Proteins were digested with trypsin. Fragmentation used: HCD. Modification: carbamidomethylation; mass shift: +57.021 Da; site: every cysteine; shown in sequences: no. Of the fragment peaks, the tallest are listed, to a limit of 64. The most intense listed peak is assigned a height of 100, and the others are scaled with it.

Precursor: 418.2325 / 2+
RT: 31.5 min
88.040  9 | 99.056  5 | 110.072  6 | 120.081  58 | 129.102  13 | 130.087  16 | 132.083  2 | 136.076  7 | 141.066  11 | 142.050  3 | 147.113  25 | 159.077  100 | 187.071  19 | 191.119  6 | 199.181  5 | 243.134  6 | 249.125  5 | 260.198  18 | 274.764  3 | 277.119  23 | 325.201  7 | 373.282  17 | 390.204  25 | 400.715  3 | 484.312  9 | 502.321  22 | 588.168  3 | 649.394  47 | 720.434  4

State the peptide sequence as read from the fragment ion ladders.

Neutral precursor mass: 834.450 Da, from m/z 418.2325 at charge 2+.

y series read C-terminus first; origin at water plus a proton (19.018):
y1 147.113: +128.095 = K
y2 260.198: +113.085 = L/I
y3 373.282: +113.084 = L/I
y4 502.321: +129.039 = E
y5 649.394: +147.073 = F
y6 720.434: +71.040 = A
How far from the last y ion to MH+? 115.02 = D

The peptide comes out as DAFELLK, calculated mass 834.449 Da. Note that the steps do not separate L from I.

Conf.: 99%
Assignments: a1 (88.040), Imm-F (120.081), y1-18 (129.102), y1-17 (130.087), y1 (147.113), a2 (159.077), b2 (187.071), int. EL (243.134), int. FE-28 (249.125), y2 (260.198), int. FE (277.119), y5^2 (325.201), y3 (373.282), int. FEL (390.204), y4-18 (484.312), y4 (502.321), y5 (649.394), y6 (720.434)